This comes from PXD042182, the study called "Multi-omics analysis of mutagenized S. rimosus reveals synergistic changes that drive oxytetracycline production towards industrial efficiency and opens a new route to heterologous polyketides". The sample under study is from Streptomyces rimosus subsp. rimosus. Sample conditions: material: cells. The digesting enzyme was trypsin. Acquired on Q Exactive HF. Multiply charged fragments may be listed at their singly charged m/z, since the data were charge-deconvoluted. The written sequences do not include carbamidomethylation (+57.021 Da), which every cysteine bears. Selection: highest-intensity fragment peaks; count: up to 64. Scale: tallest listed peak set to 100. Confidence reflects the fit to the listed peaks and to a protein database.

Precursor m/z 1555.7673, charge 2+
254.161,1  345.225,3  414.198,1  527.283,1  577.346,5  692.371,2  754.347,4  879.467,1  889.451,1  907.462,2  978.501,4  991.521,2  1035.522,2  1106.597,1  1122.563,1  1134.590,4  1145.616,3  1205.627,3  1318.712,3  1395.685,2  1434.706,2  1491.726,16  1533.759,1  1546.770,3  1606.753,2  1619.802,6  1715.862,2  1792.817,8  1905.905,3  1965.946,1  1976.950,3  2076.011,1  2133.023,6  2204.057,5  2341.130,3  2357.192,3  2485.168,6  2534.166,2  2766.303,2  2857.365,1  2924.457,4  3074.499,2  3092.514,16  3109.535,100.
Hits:
  ADLNLVGSHAGVAIGEDGPSQMGLEDLAAFR (0.99)
Molecular formula: C133H212N38O46S | Calculated monoisotopic mass: 3109.5139 Da | Explained intensity: 42% | Backbone bonds with an ion: 18 of 30 | Species: Streptomyces rimosus | Measured neutral mass: 3109.520 Da | Residues the ladder does not order: A1-D2, L3-N4, G7-S8, G15-E16, P19-Q21, G23-E25, L27-R31
Peaks accounted for:
254.161,1(?)  345.225,3(?)  414.198,1(b4)  527.283,1(b5)  577.346,5(y5)  692.371,2(y6)  754.347,4(?)  879.467,1(a9)  889.451,1(b9-18)  907.462,2(b9)  978.501,4(b10)  991.521,2(y9)  1035.522,2(b11)  1106.597,1(a12)  1122.563,1(y10)  1134.590,4(b12)  1145.616,3(?)  1205.627,3(b13)  1318.712,3(b14)  1395.685,2(?)  1434.706,2(y13)  1491.726,16(y14)  1533.759,1(?)  1546.770,3(prec-18^2+)  1606.753,2(y15)  1619.802,6(b17)  1715.862,2(?)  1792.817,8(y17)  1905.905,3(y18)  1965.946,1(?)  1976.950,3(y19)  2076.011,1(y20)  2133.023,6(y21)  2204.057,5(y22)  2341.130,3(y23)  2357.192,3(?)  2485.168,6(y25)  2534.166,2(b26)  2766.303,2(?)  2857.365,1(?)  2924.457,4(y29)  3074.499,2(?)  3092.514,16(?)  3109.535,100(?).